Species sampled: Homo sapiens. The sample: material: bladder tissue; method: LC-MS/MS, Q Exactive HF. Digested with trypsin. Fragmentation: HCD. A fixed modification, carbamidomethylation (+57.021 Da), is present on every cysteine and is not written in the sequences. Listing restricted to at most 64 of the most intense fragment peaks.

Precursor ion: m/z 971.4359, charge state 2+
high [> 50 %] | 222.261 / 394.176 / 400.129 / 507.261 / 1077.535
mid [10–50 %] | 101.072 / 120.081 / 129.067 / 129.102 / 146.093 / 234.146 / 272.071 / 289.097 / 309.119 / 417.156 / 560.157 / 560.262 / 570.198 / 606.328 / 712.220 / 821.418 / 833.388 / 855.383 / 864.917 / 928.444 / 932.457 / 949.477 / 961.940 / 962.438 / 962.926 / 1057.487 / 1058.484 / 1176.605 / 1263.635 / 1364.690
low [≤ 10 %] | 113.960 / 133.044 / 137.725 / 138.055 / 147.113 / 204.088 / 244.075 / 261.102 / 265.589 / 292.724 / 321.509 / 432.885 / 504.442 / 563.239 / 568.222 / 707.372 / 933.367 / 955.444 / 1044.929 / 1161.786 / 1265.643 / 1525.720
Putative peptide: QCQCTSVGAQNTVICSK picked at isotope +1
Est. probability: 0.90
Monoisotopic mass: 1939.8550 Da
Explained intensity: 63%
Bond coverage: 14 of 16
Species: Homo sapiens
Measured neutral mass: 1940.857 Da (M+1 peak)
Residues whose order the peaks leave open: Q1-C2, G8-A9
Peaks accounted for: 101.07: a1, 129.07: internal GA, 129.10: y1-H2O, 133.04: imm(C(cam)), 147.11: y1, 234.15: y2, 261.10: a2, 272.07: b2-NH3, 289.10: b2, 394.18: y3, 400.13: b3-NH3, 417.16: b3, 507.26: y4, 560.16: b4-NH3, 606.33: y5, 707.37: y6, 821.42: y7, 932.46: y8-NH3, 949.48: y8, 961.94: p-H2O(2+), 962.44: p-H2O(2+) isotope, 1077.54: y10, 1176.61: y11, 1263.64: y12, 1364.69: y13